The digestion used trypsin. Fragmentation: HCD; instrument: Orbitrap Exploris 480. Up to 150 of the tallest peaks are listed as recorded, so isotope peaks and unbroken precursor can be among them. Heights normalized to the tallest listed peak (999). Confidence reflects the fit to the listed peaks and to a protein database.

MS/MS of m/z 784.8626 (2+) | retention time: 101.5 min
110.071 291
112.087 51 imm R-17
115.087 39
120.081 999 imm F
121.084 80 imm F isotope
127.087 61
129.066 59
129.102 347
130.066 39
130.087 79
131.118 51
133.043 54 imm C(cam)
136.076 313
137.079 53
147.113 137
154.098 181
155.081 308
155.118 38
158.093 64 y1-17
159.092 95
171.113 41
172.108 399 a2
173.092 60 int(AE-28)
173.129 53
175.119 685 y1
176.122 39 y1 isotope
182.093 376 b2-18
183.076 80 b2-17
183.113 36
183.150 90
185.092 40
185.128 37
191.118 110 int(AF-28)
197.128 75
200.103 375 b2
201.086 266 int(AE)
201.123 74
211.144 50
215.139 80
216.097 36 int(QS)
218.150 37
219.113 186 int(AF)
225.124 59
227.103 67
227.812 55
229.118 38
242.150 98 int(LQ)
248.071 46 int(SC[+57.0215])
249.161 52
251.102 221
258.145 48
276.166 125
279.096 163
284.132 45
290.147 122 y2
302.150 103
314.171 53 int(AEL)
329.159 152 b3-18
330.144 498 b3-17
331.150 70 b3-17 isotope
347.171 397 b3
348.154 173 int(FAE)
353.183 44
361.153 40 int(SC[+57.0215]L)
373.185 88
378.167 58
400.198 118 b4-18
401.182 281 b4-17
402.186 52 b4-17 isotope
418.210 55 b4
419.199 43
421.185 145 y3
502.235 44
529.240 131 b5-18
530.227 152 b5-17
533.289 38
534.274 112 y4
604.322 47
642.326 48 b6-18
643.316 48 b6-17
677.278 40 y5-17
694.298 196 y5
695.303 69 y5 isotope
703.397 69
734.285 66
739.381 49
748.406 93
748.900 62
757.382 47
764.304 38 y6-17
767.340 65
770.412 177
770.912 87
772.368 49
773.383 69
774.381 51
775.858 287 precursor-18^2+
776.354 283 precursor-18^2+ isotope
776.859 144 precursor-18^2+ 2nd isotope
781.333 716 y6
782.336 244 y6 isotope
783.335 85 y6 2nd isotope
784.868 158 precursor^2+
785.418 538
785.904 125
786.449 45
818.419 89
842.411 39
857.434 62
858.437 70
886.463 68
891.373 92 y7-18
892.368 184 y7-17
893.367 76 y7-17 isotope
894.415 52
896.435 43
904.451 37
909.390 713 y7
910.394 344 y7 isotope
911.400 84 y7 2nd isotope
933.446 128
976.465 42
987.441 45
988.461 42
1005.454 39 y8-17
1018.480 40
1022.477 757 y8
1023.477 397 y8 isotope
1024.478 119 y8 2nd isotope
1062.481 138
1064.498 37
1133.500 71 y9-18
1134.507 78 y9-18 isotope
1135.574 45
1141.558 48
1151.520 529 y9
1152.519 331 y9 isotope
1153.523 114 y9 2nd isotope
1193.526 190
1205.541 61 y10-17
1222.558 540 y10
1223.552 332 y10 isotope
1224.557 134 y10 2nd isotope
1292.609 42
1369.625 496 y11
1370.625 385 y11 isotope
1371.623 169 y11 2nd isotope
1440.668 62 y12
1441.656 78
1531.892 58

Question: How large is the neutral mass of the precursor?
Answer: The value is 1567.711 Da, the product of (m/z − 1.00728) and 2.

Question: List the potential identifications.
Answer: QAFAELQSC[+57.0215]LMDR
Confidence: confident

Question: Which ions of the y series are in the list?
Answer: y1, y2, y3, y4, y5, y6, y7, y8, y9, y10, y11 and y12.

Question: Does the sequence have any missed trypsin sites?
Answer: No missed cleavages.